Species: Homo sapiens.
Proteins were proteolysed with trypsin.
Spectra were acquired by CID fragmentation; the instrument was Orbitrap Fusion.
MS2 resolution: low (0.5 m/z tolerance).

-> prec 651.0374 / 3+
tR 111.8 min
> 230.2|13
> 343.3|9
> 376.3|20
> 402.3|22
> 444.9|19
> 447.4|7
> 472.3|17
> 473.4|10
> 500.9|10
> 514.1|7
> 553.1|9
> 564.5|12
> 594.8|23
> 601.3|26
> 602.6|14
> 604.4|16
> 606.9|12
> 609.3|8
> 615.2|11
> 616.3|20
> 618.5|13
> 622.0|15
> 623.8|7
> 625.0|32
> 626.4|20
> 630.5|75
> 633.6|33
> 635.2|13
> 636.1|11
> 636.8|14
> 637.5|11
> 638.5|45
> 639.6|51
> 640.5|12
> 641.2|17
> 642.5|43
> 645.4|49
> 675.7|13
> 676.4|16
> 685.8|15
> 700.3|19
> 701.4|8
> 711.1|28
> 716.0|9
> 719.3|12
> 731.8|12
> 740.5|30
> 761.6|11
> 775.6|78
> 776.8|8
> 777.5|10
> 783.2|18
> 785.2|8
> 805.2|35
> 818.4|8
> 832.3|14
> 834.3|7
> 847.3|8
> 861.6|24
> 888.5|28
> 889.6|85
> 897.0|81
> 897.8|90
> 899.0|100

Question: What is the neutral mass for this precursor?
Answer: 1950.090 Da, i.e. (m/z − 1.00728) × 3.

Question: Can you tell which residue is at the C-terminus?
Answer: Arginine, R.

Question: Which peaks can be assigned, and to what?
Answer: y3 +LNR = 402.3; y5 +K(tmt)E = 888.5; y7++ +SE = 553.1; y8++ +F = 626.4; y10++ +EV = 740.5; y11++ +E = 805.2; b1 +(tmt)-L = 343.3; b2 +E = 472.3; b3 +E = 601.3; b4 +V = 700.3; b8++ = 711.1; b9++ +E = 775.6; y4-NH3 = 514.1; precursor-H2O+++ = 645.4; b4 isotope = 701.4

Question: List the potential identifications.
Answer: (tmt)-LEEVFSEK(tmt)ELNR - 99%

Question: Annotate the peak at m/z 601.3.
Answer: The peak at m/z 601.3 is b3: the first 3 residues (LEE), charge 1+.

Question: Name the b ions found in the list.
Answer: b1, b2, b3, b4, b8 and b9.